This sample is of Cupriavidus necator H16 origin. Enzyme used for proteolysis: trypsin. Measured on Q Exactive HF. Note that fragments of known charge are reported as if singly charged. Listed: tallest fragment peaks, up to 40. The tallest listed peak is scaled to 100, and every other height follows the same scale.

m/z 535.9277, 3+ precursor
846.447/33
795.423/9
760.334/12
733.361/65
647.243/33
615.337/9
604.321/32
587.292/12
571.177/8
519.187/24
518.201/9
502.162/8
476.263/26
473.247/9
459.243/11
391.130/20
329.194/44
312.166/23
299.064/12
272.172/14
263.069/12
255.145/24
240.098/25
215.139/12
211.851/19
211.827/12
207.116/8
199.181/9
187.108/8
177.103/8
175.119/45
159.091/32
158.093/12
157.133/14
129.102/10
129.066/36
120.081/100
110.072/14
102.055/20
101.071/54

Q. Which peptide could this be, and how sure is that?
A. M(ox)DQQQLLEQFGPR (prob. 99%)

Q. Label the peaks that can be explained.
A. 175.119: y1, 272.172: y2, 329.194: y3, 476.263: y4, 604.321: y5, 733.361: y6, 846.447: y7, 263.069: b2, 391.130: b3, 519.187: b4, 647.243: b5, 760.334: b6, 158.093: y1-NH3, 255.145: y2-NH3, 312.166: y3-NH3, 587.292: y5-NH3, 502.162: b4-NH3, 101.071: imm Q, 102.055: imm E, 120.081: imm F

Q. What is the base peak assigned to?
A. The signal at m/z 120.081 is annotated imm F: the immonium ion of phenylalanine.